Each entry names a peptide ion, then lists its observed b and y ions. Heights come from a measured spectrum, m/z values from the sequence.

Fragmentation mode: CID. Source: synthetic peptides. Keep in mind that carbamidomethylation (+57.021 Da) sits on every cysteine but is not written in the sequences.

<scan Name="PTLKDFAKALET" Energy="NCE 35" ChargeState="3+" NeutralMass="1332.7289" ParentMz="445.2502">
<mz>901.514 779.430 773.419 702.382 632.361 618.845 607.843 568.322 561.324 555.314 543.321 511.779 486.779 451.261 433.229 390.219 387.213 362.192 351.695 312.192 278.160 199.108</mz>
<intensity>2 2 7 2 4 22 100 10 5 7 31 2 6 2 46 7 4 3 6 3 6 4</intensity>
<ion>"b8" "y7" "b7" "b6" "y6" "y11^2" "b11^2" "y10^2" "y5" "b5" "b10^2" "y9^2" "b9^2" "b8^2" "y4" "y7^2" "b7^2" "y3" "b6^2" "b3" "b5^2" "b2"</ion>
</scan>

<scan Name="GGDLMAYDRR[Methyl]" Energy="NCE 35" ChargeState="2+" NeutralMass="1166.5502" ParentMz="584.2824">
<mz>979.430 823.329 708.302 694.363 545.239 527.261 474.202 469.747 460.263 413.205 347.685 345.236 343.161 230.077 189.135</mz>
<intensity>6 14 4 1 6 8 5 100 2 3 3 33 3 2 7</intensity>
<ion>"b9" "b8" "b7" "y5" "b6" "y8^2" "b5" "y7^2" "y3" "y6^2" "y5^2" "y2" "b4" "b3" "y1"</ion>
</scan>

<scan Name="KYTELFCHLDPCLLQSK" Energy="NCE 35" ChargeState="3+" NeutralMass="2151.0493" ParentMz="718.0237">
<mz>1370.656 1307.609 1210.625 1192.582 1079.498 1073.566 1012.484 1003.479 960.482 942.439 930.953 895.934 880.429 845.455 839.392 815.908 782.408 759.366 748.402 702.834 685.831 654.308 635.340 605.816 596.795 588.372 540.253 522.256 475.287 423.231 362.203 292.166 234.145</mz>
<intensity>1 4 3 1 3 11 100 13 42 9 48 11 8 89 8 10 4 6 2 3 5 100 2 8 16 6 11 3 3 13 3 3 2</intensity>
<ion>"y11" "b10" "y10" "b9" "b8" "y9" "y16^2" "b16^2" "y8" "b7" "y15^2" "b14^2" "y14^2" "y7" "b13^2" "y13^2" "b6" "y12^2" "y6" "b11^2" "y11^2" "b10^2" "b5" "y10^2" "b9^2" "y5" "b8^2" "b4" "y4" "y7^2" "y3" "b2" "y2"</ion>
</scan>

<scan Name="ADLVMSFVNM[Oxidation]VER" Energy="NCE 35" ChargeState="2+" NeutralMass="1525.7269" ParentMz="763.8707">
<mz>1352.622 1227.586 1223.580 1128.518 1124.511 997.477 977.476 910.445 863.433 728.352 670.839 664.308 617.296 614.297 564.762 550.265 530.264 455.726 403.230 399.224 304.162 300.155</mz>
<intensity>25 7 23 100 15 97 10 52 37 9 15 100 19 16 3 18 26 3 15 19 15 17</intensity>
<ion>"b12" "y10" "b11" "y9" "b10" "y8" "b9" "y7" "b8" "y12^2" "y11^2" "y5" "b6" "y10^2" "y9^2" "y4" "b5" "y7^2" "y3" "b4" "y2" "b3"</ion>
</scan>